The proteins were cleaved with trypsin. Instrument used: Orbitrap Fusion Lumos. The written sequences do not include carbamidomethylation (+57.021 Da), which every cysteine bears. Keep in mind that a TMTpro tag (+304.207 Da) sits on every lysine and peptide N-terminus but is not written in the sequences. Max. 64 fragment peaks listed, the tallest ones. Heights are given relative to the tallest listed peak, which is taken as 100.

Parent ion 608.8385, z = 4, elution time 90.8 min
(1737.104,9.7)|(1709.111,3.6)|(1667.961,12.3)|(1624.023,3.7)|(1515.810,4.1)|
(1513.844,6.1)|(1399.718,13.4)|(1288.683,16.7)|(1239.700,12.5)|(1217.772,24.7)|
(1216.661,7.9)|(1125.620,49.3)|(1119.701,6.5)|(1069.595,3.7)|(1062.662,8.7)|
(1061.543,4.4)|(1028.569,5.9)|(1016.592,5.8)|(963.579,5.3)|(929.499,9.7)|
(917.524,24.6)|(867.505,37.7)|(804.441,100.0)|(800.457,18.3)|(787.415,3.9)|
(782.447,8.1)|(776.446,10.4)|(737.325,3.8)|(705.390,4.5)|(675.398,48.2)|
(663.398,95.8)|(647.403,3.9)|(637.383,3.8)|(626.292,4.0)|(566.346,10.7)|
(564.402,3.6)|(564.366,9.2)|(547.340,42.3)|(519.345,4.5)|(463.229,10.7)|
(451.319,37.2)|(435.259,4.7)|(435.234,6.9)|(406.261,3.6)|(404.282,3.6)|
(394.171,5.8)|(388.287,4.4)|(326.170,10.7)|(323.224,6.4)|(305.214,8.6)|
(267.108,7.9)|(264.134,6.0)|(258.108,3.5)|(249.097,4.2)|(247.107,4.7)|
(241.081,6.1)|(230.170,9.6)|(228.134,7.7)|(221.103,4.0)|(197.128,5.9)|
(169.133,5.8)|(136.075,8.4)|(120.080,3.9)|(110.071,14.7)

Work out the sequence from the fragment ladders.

Precursor m/z = 608.8385, charge = 4+, neutral mass = 2431.325 Da.

For the y series, read from the C-terminus and start from water plus a proton (19.018):
y1 451.319: +432.301 = K(+304.21)
y2 566.346: +115.027 = D
y3 663.398: +97.052 = P
y4 800.457: +137.059 = H
y5 929.499: +129.042 = E
y6 1028.569: +99.070 = V
y7 1125.620: +97.051 = P
y8 1288.683: +163.063 = Y
y10 1515.810: +227.127 = a gap (could be A + R, or L/I + N, or Q + V, in either order)
The last y ion falls 916.52 short of MH+, which corresponds to residues not identified by this step

b series, read from the N-terminus, starting from a proton (1.007):
b2 547.340: +546.333 = a gap (could be E + L/I, after taking off the terminal +304.21, in either order)
b3 675.398: +128.058 = Q
b4 804.441: +129.043 = E
b5 917.524: +113.083 = L/I
b6 1016.592: +99.068 = V

From b 1016.592, y 1288.683 and the neutral mass: 128.06 = Q

Partial sequence: <gap 546.333>QELVQYPVEHPDK. Mass does not tell L from I, so L stands for either.

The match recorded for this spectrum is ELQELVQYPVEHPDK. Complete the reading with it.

Gap 546.333 -> (tmtpro)-EL (546.334)
Peptide mass: 2431.324 Da (calculated).

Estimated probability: 99%
Peak annotations: 451.319: y1 +K, 566.346: y2 +D, 663.398: y3 +P, 800.457: y4 +H, 929.499: y5 +E, 1028.569: y6 +V, 1125.620: y7 +P, 1288.683: y8 +Y, 1515.810: y10 +VQ, 547.340: b2 +EL, 675.398: b3 +Q, 804.441: b4 +E, 917.524: b5 +L, 1016.592: b6 +V, 782.447: y4-18, 1399.718: y9-17, 787.415: b4-17, 406.261: a1, 519.345: a2, 647.403: a3, 776.446: a4, 1216.661: precursor^2+, 169.133: PV-28 internal, 197.128: PV internal, 228.134: VQ internal, 249.097: EH-18 internal, 258.108: QE internal, 267.108: EH internal, 326.170: PVE internal, 463.229: PVEH internal, 110.071: immonium H, 136.075: immonium Y, 305.214: whole tag